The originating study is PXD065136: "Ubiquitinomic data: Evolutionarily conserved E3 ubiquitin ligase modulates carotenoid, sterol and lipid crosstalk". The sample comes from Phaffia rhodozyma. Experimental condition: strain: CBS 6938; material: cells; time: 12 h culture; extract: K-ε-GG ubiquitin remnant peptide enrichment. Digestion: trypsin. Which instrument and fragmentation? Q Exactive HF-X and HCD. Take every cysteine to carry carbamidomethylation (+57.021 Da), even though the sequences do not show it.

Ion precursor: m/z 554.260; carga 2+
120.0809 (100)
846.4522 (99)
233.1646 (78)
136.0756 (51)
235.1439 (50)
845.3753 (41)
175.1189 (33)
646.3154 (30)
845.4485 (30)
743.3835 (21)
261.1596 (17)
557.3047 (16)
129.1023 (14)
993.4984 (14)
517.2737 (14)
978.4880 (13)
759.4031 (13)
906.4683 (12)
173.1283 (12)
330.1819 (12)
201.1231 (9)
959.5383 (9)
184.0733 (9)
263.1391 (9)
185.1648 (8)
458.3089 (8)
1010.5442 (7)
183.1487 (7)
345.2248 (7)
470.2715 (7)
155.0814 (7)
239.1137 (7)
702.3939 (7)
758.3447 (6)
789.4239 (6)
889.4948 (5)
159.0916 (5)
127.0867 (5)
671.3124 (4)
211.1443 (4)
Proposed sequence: YVSSFSFDR (0.99)
Chemical formula: C51H70N12O16
Monoisotopic mass: 1106.5033 Da
Explained intensity: 36%
Bond coverage: 4 of 8
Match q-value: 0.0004
Source protein: DNA-directed RNA polymerase subunit (A0A0F7SHN3)
Organism: Phaffia rhodozyma
Peak annotations: 175.1189 (y1), 758.3447 (y6), 845.3753 (y7), 263.1391 (b2), 671.3124 (b6), 235.1439 (a2), 120.0809 (imm(F)), 136.0756 (imm(Y))
Likely interfering peptide: ISFIEAEAAR, 2+, precursor 553.80. Ions: 201.1231 (b2), 517.2737 (y5), 646.3154 (y6), 759.4031 (y7), 906.4683 (y8), 993.4984 (y9)